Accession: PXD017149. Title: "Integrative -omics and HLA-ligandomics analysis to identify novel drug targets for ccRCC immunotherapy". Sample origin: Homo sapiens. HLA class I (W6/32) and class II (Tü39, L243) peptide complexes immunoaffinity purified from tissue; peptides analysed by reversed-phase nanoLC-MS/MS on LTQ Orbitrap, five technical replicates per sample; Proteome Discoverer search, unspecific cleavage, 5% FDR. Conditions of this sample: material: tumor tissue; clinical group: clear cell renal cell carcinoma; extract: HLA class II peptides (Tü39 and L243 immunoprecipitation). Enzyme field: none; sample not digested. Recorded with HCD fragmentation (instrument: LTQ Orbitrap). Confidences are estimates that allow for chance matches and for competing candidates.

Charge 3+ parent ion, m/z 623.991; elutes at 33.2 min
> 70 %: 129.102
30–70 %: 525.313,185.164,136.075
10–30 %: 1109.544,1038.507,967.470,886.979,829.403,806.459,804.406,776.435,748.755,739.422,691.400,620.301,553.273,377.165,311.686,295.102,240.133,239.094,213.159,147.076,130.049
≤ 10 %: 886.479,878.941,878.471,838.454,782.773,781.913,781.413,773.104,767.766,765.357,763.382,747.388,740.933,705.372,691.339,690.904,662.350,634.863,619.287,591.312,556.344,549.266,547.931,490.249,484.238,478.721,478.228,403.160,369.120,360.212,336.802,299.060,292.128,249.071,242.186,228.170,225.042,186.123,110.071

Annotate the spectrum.
y2+ +DD 249.071; y3+ +K 377.165; y4+ +L 490.249; y5+ +E 619.287; y6+ +K 747.388; y7+ +G 804.406; y8+ +Y 967.470; y8++ 484.238; y9+ +A 1038.507; y10+ +A 1109.544; y13++ +EYQ 765.357; y14++ +K 829.403; y14+++ 553.273; y15++ +V 878.941; b2+ +IV 213.159; a2+ 185.164; AYG internal 292.128; YGKE internal 478.228; KEYQ internal 549.266; Imm-Y 136.075

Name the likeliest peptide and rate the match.
IVKEYQAAYGKELKDD [confident, 99%]